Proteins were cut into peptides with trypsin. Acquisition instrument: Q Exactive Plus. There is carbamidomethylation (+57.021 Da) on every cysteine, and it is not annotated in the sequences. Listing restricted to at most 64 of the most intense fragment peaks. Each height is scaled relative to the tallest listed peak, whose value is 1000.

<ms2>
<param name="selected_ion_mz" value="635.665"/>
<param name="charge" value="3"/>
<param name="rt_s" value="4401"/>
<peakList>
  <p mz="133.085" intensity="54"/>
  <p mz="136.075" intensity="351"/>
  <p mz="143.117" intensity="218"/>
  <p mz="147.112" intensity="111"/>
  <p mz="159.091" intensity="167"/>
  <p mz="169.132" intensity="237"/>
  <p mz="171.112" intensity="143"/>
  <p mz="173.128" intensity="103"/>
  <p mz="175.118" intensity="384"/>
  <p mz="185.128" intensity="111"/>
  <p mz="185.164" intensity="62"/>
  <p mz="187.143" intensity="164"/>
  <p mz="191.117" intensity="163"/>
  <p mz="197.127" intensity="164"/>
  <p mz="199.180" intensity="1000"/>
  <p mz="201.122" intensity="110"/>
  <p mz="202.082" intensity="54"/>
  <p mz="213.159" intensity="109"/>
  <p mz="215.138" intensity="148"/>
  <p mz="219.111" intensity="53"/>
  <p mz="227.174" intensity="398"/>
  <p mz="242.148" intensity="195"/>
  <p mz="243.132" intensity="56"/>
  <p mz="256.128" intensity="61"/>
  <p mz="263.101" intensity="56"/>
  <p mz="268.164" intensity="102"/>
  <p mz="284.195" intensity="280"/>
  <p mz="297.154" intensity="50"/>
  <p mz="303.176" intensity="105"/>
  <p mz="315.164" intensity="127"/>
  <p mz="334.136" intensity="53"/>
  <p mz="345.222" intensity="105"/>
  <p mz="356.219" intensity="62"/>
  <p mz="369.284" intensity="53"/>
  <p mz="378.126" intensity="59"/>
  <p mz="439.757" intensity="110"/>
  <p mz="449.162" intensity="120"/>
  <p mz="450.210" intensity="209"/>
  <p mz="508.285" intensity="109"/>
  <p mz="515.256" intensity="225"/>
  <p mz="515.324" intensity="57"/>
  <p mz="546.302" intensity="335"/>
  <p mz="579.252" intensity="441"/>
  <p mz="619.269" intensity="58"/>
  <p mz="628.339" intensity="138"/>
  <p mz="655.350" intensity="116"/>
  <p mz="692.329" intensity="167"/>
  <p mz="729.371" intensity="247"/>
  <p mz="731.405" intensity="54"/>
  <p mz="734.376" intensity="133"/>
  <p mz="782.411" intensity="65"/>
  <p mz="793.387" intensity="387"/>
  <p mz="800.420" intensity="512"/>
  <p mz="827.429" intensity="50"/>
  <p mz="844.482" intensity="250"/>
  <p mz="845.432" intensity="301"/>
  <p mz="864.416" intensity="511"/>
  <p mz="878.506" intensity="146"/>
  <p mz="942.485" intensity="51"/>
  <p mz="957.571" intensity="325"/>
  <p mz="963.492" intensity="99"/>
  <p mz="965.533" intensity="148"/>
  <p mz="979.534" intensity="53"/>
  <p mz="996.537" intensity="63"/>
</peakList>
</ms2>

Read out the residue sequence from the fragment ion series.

Precursor m/z 635.665, charge 3+, neutral mass 1903.973 Da.

y ions in order from the C-terminus, measured from water plus a proton (19.018):
y1 175.118: +156.100 = R
y2 303.176: +128.058 = Q
y3 450.210: +147.034 = M(+15.99)
y4 579.252: +129.042 = E
y5 692.329: +113.077 = L/I
y6 793.387: +101.058 = T
y7 864.416: +71.029 = A
y8 963.492: +99.076 = V
Remainder from the last y ion to MH+: 941.49 = a gap of unknown composition

b ions read from the N-terminal end; the starting point is a proton (1.007):
b2 227.174: +226.167 = maybe L/I + L/I
b3 284.195: +57.021 = G
b? 845.432: +561.237 = a gap of unknown composition
b? 942.485: +97.053 = P

What the steps support is [gap 226.167]G[gap 561.237]PVATLEM[Oxidation]QR; they leave the rest open. L = Leu or Ile.

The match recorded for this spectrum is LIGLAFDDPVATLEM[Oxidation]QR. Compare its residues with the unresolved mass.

- LI: calculated 226.168, observed 226.167
- LAFDD: calculated 561.243, observed 561.237
Its calculated mass is 1903.971 Da, and the precursor gives 1903.973.

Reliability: 99%
Assigned peaks:
- y1 +R, 175.118
- y2 +Q, 303.176
- y3 +M[Oxidation], 450.210
- y4 +E, 579.252
- y5 +L, 692.329
- y6 +T, 793.387
- y7 +A, 864.416
- y8 +V, 963.492
- b2 +LI, 227.174
- b3 +G, 284.195
- b8, 845.432
- b9 +P, 942.485
- y4-CH4SO, 515.256
- y5-CH4SO, 628.339
- y7-CH4SO, 800.420
- y9-CH4SO, 996.537
- b8-H2O, 827.429
- a2, 199.180
- GLA internal, 242.148
- PVA internal, 268.164
- AFD internal, 334.136
- FDD internal, 378.126
- AFDD internal, 449.162